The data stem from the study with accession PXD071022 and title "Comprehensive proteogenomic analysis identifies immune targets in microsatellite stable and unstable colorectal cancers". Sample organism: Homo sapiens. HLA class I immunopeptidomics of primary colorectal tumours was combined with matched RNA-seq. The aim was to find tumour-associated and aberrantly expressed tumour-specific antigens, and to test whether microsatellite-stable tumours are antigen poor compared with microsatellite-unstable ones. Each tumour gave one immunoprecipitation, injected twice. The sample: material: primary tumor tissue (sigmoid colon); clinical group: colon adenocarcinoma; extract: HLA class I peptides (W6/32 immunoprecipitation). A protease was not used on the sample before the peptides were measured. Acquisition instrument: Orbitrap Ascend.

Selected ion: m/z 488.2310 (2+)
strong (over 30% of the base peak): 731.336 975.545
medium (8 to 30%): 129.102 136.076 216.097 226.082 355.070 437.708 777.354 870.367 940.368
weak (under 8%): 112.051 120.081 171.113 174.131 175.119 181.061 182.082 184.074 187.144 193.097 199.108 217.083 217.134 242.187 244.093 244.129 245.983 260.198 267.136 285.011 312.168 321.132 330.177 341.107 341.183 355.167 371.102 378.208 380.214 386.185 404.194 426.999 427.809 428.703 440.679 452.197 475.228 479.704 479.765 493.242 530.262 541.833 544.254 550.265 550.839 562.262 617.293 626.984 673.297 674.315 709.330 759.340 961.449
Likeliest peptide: TPSQGTHTF
Est. probability: 98%
Mods: none
Molecular formula: C42H62N12O15
Monoisotopic mass: 974.4458 Da
Matched intensity: 18%
Measured neutral mass: 974.447 Da
Order taken from the database: S3-Q4, G5-T6, T8-F9
Annotation:
120.081: imm F
171.113: a2
199.108: b2
267.136: y2
355.167: b7^2
386.185: y3-18
404.194: y3
428.703: y8-18^2
437.708: y8^2
544.254: y5-18
562.262: y5
673.297: y6-17
709.330: b7
759.340: y7-18
777.354: y7
Probable co-eluting peptide: NEGGSKYGY, 2+, precursor 487.72. Ions: y1 182.082, b2 244.093, y4 530.262, y5 617.293, y6 674.315, y7 731.336